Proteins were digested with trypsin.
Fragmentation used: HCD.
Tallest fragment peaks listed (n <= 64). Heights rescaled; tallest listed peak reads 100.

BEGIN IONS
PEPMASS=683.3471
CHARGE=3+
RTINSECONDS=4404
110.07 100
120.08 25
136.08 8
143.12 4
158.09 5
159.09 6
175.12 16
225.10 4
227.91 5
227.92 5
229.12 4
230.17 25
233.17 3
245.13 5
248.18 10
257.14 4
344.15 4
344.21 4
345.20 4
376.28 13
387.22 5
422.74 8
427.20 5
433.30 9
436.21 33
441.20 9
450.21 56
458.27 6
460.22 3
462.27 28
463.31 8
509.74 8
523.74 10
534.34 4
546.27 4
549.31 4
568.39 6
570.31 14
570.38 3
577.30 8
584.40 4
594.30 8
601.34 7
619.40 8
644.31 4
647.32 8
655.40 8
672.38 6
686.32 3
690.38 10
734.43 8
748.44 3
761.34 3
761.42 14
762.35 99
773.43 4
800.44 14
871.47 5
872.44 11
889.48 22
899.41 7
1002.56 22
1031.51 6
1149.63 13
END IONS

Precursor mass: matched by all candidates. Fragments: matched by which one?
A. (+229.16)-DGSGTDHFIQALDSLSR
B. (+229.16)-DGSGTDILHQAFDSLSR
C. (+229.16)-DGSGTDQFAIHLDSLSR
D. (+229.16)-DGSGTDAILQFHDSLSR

It is A, (+229.16)-DGSGTDHFIQALDSLSR. b and y ions with a match: 16 for A, 7 for B, 8 for C and 7 for D.

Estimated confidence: confident, 99%
Ions assigned: 110.07 immonium H, 762.35 b6, 450.21 b7^2+, 462.27 y4, 120.08 immonium F, 230.17 whole tag, 1002.56 y9, 889.48 y8, 175.12 y1, 761.42 y7, 1149.63 y10, 872.44 y8-NH3, 523.74 b8^2+, 690.38 y6, 441.20 b7-H2O^2+, 647.32 b5, 577.30 y5, 899.41 b7, 245.13 y2-NH3, 871.47 y8-H2O, 158.09 y1-NH3, 546.27 b4, 229.12 LD internal, 345.20 b1, 644.31 b10^2+